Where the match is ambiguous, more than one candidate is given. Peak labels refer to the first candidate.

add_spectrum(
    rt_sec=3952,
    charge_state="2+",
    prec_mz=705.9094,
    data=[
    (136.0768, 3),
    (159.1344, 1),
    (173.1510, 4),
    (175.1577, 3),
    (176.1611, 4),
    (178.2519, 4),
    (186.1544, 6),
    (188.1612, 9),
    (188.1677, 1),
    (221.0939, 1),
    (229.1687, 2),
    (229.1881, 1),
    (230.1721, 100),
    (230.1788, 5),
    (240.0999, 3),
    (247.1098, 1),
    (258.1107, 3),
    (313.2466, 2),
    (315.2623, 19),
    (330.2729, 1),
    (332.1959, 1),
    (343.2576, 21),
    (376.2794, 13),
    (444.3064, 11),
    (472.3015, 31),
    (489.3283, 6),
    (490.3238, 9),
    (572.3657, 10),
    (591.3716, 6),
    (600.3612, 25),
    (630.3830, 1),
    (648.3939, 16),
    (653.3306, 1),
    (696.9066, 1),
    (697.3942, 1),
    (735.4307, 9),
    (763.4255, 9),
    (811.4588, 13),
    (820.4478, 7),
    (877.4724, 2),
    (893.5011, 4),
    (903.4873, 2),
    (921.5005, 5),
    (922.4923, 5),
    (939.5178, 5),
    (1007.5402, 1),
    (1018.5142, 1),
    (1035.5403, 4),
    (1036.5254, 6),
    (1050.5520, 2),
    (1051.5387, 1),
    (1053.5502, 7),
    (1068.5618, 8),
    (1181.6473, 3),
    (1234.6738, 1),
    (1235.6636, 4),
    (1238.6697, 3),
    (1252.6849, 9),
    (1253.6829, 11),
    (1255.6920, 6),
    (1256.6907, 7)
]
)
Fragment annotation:
mz,ion
376.2794,y1
490.3238,y2
591.3716,y3
648.3939,y4
811.4588,y5
939.5178,y6
1068.5618,y7
343.2576,b1
472.3015,b2
600.3612,b3
763.4255,b4
820.4478,b5
921.5005,b6
1035.5403,b7
630.3830,y4-18
922.4923,y6-17
1050.5520,y7-18
1051.5387,y7-17
903.4873,b6-18
1018.5142,b7-17
315.2623,a1
444.3064,a2
572.3657,a3
735.4307,a4
893.5011,a6
1007.5402,a7
696.9066,precursor-18^2
697.3942,precursor-17^2
221.0939,int. YG
240.0999,int. EQ-18
258.1107,int. EQ
136.0768,Imm-Y
230.1721,intact tag
Candidate peptides:
* [TMT6plex]-LEQYGTNK[TMT6plex] 99%
Modified residues: a TMT 6/10/11-plex tag on the N-terminus and a TMT 6/10/11-plex tag on K8 | Precursor error: +8.7 ppm | Cleavages seen: 7 of 7 | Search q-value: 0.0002 | Protein match: P-type Ca(2+) transporter (Dhaf_2380, B8FTH5)

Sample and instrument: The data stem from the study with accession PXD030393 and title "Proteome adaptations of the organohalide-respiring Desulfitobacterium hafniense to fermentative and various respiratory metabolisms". Material from Desulfitobacterium hafniense DCB-2 was analysed. Digestion of the proteins employed trypsin. Spectra were recorded on Orbitrap Fusion Lumos using HCD fragmentation.